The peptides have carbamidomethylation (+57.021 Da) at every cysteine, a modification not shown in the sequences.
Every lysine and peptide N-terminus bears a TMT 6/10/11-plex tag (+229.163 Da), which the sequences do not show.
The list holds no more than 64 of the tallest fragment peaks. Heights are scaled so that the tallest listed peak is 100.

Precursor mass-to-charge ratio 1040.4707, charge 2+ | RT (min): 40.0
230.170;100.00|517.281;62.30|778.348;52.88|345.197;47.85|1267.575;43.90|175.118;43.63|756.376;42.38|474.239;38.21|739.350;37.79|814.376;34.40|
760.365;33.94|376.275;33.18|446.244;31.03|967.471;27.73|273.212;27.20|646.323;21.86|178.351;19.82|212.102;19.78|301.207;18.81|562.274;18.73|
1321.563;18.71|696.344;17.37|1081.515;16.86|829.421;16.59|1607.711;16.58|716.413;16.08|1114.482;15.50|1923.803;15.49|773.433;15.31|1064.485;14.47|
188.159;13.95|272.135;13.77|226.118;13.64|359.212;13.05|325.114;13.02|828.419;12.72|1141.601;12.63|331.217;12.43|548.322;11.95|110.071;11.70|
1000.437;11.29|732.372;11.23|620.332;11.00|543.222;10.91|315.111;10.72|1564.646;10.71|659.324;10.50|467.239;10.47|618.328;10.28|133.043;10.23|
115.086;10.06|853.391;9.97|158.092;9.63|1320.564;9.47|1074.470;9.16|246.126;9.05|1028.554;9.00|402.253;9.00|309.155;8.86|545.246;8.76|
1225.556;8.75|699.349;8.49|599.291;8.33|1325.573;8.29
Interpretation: ATDENPCGIDSECINR 90%
Modifications: only the fixed ones
Chemical formula: C79[13C]4H135N24[15N]O33S2
Matched intensity: 38%
Cleavages seen: 9 of 15
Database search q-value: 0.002
Neutral mass: 2078.927 Da
Peak labels: Imm-C(cam) at 133.043; y1-NH3 at 158.092; y1 at 175.118; whole tag at 230.170; y2-NH3 at 272.135; a1 at 273.212; b1 at 301.207; PCG internal at 315.111; b2 at 402.253; b3 at 517.281; PCGID internal at 543.222; y4-NH3 at 545.246; y4 at 562.274; a4 at 618.328; b4 at 646.323; a5 at 732.372; b5 at 760.365; y6 at 778.348; b8 at 1074.470; y11 at 1320.564
Probably mixed in: DEPQDGENPNPPNWSR, 2+, precursor 1040.98. Ions: b2 at 474.239; y5 at 659.324; b4 at 699.349; y6 at 756.376; b5 at 814.376; y8 at 967.471; b7 at 1000.437; y9 at 1081.515; b8 at 1114.482; y11 at 1267.575; b10 at 1325.573; y14 at 1607.711

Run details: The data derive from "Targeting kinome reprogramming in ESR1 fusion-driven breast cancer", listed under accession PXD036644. The study covers Homo sapiens and Mus musculus. Conditions of this sample: material: patient-derived xenograft tumor; clinical group: ER-positive breast cancer; fraction: 04. enzyme=trypsin. How were the spectra acquired? On LTQ Orbitrap, using HCD.